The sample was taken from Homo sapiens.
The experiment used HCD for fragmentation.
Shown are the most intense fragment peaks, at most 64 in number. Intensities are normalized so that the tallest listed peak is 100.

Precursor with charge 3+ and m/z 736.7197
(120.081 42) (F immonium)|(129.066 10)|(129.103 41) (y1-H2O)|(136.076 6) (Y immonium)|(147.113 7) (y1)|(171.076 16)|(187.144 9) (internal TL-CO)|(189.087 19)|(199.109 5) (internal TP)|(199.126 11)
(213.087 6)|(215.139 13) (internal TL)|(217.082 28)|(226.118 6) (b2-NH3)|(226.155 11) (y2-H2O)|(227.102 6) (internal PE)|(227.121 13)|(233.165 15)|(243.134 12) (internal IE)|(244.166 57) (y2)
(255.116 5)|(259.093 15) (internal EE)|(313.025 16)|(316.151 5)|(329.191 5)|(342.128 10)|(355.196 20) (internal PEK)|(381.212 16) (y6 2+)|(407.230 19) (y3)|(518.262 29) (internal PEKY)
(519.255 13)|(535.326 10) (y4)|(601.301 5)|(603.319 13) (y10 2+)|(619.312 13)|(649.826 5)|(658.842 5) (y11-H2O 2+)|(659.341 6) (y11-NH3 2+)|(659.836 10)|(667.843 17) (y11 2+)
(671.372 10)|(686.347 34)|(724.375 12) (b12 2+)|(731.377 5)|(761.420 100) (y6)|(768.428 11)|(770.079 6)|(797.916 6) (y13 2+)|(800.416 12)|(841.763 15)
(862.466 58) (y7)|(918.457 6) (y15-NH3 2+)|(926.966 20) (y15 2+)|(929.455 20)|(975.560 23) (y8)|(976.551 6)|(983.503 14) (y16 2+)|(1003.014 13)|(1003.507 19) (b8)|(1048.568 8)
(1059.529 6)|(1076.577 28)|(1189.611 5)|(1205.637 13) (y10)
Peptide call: NKIEEFLEETLTPEKYPK, 99%
PTMs: none | Share of listed intensity explained: 62% | Bonds covered: 12 of 17 | Protein match: Chloride intracellular channel protein 5 (CLIC5, Q9NZA1)